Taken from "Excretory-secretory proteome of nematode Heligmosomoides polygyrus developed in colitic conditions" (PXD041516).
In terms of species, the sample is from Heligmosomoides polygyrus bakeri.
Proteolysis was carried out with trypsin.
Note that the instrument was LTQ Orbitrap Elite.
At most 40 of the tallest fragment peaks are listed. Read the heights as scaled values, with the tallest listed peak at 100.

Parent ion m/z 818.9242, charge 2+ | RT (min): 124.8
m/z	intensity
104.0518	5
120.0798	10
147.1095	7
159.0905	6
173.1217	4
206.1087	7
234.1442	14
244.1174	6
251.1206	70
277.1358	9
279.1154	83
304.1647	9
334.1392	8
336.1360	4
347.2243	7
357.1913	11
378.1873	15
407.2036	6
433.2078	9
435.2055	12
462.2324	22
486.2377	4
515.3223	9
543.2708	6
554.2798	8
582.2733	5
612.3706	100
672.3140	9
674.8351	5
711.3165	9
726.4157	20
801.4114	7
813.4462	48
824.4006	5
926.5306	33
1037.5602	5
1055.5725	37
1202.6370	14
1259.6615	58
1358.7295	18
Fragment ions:
234.1442: y2 +SK
347.2243: y3 +L
515.3223: y5 +PA
612.3706: y6 +P
726.4157: y7 +N
813.4462: y8 +S
926.5306: y9 +I
1055.5725: y10 +E
1202.6370: y11 +F
1259.6615: y12 +G
1358.7295: y13 +V
279.1154: b2 +MF
378.1873: b3 +V
435.2055: b4 +G
582.2733: b5 +F
711.3165: b6 +E
824.4006: b7 +I
1037.5602: y10-H2O
251.1206: a2
554.2798: a5
304.1647: int FVG
334.1392: int GFE
433.2078: int VGFE
104.0518: imm M
120.0798: imm F
Rank 1: MFVGFEISNPPALSK - 0.99
Molecular formula: C76H117N17O21S
Monoisotopic mass: 1635.8331 Da
Matched intensity: 84%
Bond coverage: 11 of 14
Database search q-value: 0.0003
Stretches of unproven order: M1-F2, P11-A12, S14-K15